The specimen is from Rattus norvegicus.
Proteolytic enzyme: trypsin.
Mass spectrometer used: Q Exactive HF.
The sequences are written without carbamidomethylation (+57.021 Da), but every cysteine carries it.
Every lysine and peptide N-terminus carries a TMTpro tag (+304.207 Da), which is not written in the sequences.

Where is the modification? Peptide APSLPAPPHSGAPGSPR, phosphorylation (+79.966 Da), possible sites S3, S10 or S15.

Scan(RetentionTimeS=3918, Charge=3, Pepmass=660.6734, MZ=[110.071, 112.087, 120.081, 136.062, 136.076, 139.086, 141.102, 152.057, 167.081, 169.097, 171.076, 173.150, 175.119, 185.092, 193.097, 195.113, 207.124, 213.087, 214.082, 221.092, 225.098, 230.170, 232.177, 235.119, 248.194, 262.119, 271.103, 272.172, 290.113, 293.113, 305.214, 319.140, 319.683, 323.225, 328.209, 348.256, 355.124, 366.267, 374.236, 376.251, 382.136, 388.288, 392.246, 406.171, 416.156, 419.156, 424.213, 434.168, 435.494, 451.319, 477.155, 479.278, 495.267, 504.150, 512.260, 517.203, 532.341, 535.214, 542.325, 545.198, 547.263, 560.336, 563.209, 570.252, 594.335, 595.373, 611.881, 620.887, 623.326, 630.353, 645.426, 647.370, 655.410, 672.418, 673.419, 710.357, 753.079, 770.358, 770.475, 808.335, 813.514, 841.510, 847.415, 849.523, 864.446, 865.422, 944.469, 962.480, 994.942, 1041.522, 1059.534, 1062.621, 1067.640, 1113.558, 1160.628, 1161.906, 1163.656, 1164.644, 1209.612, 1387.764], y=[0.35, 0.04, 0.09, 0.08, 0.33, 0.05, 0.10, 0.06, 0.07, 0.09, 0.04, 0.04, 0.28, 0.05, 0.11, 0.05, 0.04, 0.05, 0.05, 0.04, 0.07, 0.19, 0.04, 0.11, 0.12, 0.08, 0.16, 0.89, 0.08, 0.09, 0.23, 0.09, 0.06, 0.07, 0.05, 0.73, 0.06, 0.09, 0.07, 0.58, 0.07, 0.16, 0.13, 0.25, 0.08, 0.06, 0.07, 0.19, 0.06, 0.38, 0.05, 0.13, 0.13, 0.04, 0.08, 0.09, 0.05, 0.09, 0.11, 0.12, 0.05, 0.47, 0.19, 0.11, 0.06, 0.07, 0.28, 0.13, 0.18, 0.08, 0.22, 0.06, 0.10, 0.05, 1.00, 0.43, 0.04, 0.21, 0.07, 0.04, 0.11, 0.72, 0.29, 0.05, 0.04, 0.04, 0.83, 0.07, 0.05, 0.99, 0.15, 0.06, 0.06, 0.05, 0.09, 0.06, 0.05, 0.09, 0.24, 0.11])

The modification sits at S15, so the peptide is APSLPAPPHSGAPGS(+79.97)PR. b10²⁺ at 630.353 and b12 at 1387.764 will fit S15 but will not fit S10. Take b3 at 560.336, b4 at 673.419 and b6 at 841.510: this evidence fits S15 and not S3.

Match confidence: 99%
Peak identities: 175.12 [y1 +R], 272.17 [y2 +P], 808.34 [y8], 570.25 [y11²⁺ +PPH], 376.25 [b1 +A], 560.34 [b3 +PS], 673.42 [b4 +L], 770.48 [b5 +P], 841.51 [b6 +A], 630.35 [b10²⁺], 1387.76 [b12 +GA], 495.27 [y5-H3PO4], 623.33 [y7-H3PO4], 710.36 [y8-H3PO4], 847.42 [y9-H3PO4], 424.21 [y9-H3PO4²⁺], 944.47 [y10-H3PO4], 1041.52 [y11-H3PO4], 1209.61 [y13-H3PO4], 542.33 [b3-H2O], 655.41 [b4-H2O], 348.26 [a1], 532.34 [a3], 645.43 [a4], 813.51 [a6], 141.10 [int. PA-CO], 167.08 [int. PS-H2O], 169.10 [int. PA], 185.09 [int. PS], 195.11 [int. PP], 207.12 [int. PH-CO], 225.10 [int. HS], 235.12 [int. PH], 547.26 [int. PPHSGA], 110.07 [imm. H], 112.09 [imm. R-NH3], 305.21 [whole tag]